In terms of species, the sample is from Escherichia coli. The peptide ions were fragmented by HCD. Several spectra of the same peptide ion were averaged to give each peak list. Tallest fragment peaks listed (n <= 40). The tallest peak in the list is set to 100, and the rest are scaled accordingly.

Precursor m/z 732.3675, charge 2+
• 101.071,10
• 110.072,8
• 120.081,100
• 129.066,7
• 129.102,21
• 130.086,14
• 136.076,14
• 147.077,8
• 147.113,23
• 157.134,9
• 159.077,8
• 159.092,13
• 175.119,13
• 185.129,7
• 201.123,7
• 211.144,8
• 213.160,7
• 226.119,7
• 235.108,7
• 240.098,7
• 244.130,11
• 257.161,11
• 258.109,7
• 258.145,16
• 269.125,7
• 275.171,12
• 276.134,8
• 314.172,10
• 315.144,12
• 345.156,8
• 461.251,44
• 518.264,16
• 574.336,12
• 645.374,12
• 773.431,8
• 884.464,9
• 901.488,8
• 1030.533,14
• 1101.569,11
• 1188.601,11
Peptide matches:
1. AGFSAEQQAIWQK (prob. 99%)
Modifications: none
Order not fixed by the main ion series: A1-G2
Interpreted peaks: [(101.071, "a2"), (120.081, "F immonium"), (129.066, "b2"), (129.102, "y1-H2O"), (130.086, "y1-NH3"), (147.113, "y1"), (157.134, "internal AI-CO"), (159.077, "internal SA"), (159.092, "W immonium"), (185.129, "internal AI"), (235.108, "internal FS"), (240.098, "internal EQ-H2O"), (257.161, "y2-H2O"), (258.109, "internal EQ"), (258.145, "y2-NH3"), (275.171, "y2"), (276.134, "b3"), (315.144, "internal WQ"), (345.156, "b4-H2O"), (461.251, "y3"), (574.336, "y4"), (645.374, "y5"), (773.431, "y6"), (884.464, "y7-NH3"), (901.488, "y7"), (1030.533, "y8"), (1101.569, "y9"), (1188.601, "y10")]